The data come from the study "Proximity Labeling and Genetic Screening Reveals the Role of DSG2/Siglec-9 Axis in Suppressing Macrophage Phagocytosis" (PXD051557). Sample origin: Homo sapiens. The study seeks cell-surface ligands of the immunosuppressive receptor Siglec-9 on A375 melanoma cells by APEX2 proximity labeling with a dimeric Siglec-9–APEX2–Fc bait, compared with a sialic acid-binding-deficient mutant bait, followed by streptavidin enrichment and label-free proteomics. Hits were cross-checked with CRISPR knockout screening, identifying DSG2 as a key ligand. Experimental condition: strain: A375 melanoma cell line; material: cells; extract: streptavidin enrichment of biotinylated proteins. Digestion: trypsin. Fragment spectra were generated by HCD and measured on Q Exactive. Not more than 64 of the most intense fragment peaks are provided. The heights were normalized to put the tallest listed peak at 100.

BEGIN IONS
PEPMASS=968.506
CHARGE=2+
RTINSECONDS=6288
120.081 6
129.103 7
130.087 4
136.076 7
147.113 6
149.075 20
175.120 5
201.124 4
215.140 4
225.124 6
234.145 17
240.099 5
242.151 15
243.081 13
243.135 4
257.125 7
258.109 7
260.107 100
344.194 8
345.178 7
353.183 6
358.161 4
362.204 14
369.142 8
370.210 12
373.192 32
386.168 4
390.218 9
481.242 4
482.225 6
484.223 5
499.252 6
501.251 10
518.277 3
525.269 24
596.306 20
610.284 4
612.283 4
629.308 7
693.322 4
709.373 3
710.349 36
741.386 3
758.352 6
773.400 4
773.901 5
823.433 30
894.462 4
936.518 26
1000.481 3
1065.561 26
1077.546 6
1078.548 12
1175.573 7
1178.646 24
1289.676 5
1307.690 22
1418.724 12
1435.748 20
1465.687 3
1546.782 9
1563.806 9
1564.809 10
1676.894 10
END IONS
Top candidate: MQLQQELELLNAYQSK (confidence 0.90)
Mods: none; Formula: C84H138N22O28S; Explained intensity: 85%; Bond coverage: 14 of 15; Source protein: Serine/threonine-protein kinase TAO1 (TAOK1, Q7L7X3); Taxon: Homo sapiens; Order not fixed by the main ion series: M1-Q2
Ion assignments: {"b2": 260.107, "y6": 710.349, "b3": 373.192, "y7": 823.433, "y9": 1065.561, "y8": 936.518, "y4": 525.269, "y10": 1178.646, "y11": 1307.690, "y12": 1435.748, "y5": 596.306, "y2": 234.145, "QL internal": 242.151, "y3": 362.204, "b2-NH3": 243.081, "QLQ internal": 370.210, "y12-NH3": 1418.724, "y14": 1676.894, "y13 13C": 1564.809, "b4": 501.251, "y13": 1563.806, "y13-NH3": 1546.782, "y3-H2O": 344.194, "b5": 629.308, "immonium Y": 136.076, "y1-H2O": 129.103, "QQ internal": 257.125, "y3-NH3": 345.178, "QE internal": 258.109, "b6": 758.352, "LQQE internal": 499.252, "y1": 147.113, "EL-H2O internal": 225.124, "b4-NH3": 484.223, "y13-NH3(2+)": 773.901, "y11-H2O": 1289.676, "QE-H2O internal": 240.099, "y6-NH3": 693.322, "y1-NH3": 130.087, "y13-H2O(2+)": 773.400, "EL internal": 243.135, "y15-NH3(2+)": 894.462, "QQE internal": 386.168, "EL-CO internal": 215.140, "b5-NH3": 612.283, "b8": 1000.481, "y12-H2O(2+)": 709.373}